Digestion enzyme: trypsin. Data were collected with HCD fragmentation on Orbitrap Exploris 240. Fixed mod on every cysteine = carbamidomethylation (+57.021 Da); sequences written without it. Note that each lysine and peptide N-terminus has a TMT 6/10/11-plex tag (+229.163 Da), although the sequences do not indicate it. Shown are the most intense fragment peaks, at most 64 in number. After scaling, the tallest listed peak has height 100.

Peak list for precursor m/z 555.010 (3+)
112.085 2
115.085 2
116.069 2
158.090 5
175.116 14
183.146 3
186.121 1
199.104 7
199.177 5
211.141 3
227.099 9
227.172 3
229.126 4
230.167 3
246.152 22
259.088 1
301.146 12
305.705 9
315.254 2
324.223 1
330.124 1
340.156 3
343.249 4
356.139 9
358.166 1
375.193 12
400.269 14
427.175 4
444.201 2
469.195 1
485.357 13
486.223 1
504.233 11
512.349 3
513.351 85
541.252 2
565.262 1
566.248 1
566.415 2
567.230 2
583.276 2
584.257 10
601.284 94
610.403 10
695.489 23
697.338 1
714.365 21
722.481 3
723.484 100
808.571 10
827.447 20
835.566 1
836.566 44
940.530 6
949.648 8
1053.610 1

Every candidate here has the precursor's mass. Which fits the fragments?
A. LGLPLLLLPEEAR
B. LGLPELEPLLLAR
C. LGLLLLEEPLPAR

Option A.

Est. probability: 0.99
Identified fragments: 175.116 = y_1 +R, 246.152 = y_2 +A, 375.193 = y_3 +E, 504.233 = y_4 +E, 601.284 = y_5 +P, 301.146 = y_5²⁺, 714.365 = y_6 +L, 827.447 = y_7 +L, 940.530 = y_8 +L, 1053.610 = y_9 +L, 343.249 = b_1 +L, 400.269 = b_2 +G, 513.351 = b_3 +L, 610.403 = b_4 +P, 723.484 = b_5 +L, 836.566 = b_6 +L, 949.648 = b_7 +L, 158.090 = y_1-NH3, 229.126 = y_2-NH3, 358.166 = y_3-NH3, 486.223 = y_4-H2O, 583.276 = y_5-H2O, 584.257 = y_5-NH3, 697.338 = y_6-NH3, 315.254 = a_1, 485.357 = a_3, 695.489 = a_5, 808.571 = a_6, 183.146 = int LP-CO, 199.104 = int PE-CO, 199.177 = int LL-CO, 211.141 = int LP, 227.099 = int PE, 227.172 = int LL, 259.088 = int EE, 324.223 = int LPL, 330.124 = int EEA, 356.139 = int PEE, 427.175 = int PEEA, 112.085 = R-NH3 immonium, 230.167 = tag ion